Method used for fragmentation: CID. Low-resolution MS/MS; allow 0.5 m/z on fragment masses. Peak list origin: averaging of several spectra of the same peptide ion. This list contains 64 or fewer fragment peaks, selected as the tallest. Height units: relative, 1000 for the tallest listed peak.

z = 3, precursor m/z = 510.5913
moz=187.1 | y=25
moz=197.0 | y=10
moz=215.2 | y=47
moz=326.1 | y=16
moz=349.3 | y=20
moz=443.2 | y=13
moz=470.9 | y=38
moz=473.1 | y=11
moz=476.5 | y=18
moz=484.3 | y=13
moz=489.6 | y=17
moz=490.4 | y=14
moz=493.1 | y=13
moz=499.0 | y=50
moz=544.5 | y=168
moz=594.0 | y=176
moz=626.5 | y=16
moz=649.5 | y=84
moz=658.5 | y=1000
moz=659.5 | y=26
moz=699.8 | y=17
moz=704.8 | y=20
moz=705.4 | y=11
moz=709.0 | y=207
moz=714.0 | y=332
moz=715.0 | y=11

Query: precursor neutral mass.
1528.752 Da. Working: subtract the proton mass 1.00728 from the m/z, then multiply by 3.

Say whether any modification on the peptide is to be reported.
None to report.

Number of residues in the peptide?
Peptide length = 13 residues.

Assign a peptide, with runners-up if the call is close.
#1 LTEVFNEAHENVK, confident

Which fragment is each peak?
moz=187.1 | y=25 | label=a2
moz=197.0 | y=10 | label=none
moz=215.2 | y=47 | label=b2
moz=326.1 | y=16 | label=none
moz=349.3 | y=20 | label=none
moz=443.2 | y=13 | label=none
moz=470.9 | y=38 | label=y8++
moz=473.1 | y=11 | label=none
moz=476.5 | y=18 | label=none
moz=484.3 | y=13 | label=none
moz=489.6 | y=17 | label=none
moz=490.4 | y=14 | label=none
moz=493.1 | y=13 | label=none
moz=499.0 | y=50 | label=none
moz=544.5 | y=168 | label=y9++
moz=594.0 | y=176 | label=y10++
moz=626.5 | y=16 | label=none
moz=649.5 | y=84 | label=y11-H2O++
moz=658.5 | y=1000 | label=y11++
moz=659.5 | y=26 | label=none
moz=699.8 | y=17 | label=none
moz=704.8 | y=20 | label=none
moz=705.4 | y=11 | label=none
moz=709.0 | y=207 | label=y12++
moz=714.0 | y=332 | label=none
moz=715.0 | y=11 | label=none

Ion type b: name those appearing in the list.
b2.

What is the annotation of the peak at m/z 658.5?
m/z 658.5 is y11++: the last 11 residues (EVFNEAHENVK), charge 2+.